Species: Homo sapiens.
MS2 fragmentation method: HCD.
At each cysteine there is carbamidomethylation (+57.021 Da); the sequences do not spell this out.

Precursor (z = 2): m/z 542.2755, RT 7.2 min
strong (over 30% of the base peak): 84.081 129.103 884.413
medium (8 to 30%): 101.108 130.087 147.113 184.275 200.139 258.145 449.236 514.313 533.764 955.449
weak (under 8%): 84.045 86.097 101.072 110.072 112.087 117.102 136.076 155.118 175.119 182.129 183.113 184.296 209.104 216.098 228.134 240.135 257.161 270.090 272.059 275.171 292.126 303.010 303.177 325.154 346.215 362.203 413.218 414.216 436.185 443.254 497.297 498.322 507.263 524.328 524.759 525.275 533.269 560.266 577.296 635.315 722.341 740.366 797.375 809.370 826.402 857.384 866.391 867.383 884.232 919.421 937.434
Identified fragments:
y1 147.11
y2 275.17
y3 362.20
y4 449.24
y5 577.30
y6 740.37
y7 797.38
y8 884.41
y9 955.45
b2 200.14
b5 507.26
b6 635.32
b7 722.34
b8 809.37
b9 937.43
y1-H2O 129.10
y1-NH3 130.09
y2-H2O 257.16
y2-NH3 258.15
y5-NH3 560.27
y8-H2O 866.39
y8-NH3 867.38
b2-H2O 182.13
b2-NH3 183.11
b9-H2O 919.42
a1 101.11
precursor-H2O^2 533.27
precursor-NH3^2 533.76
int. ASG 216.10
int. SGYQ 436.19
imm Q-NH3 84.05
imm K-NH3 84.08
imm Q 101.07
imm Y 136.08
Candidate: KASGYQSSQK
Est. probability: 99%
Explained intensity: 80% | Source protein: Hepatoma-derived growth factor (HDGF, P51858) | Location: 96-105 | Organism: Homo sapiens | Residues whose order the peaks leave open: none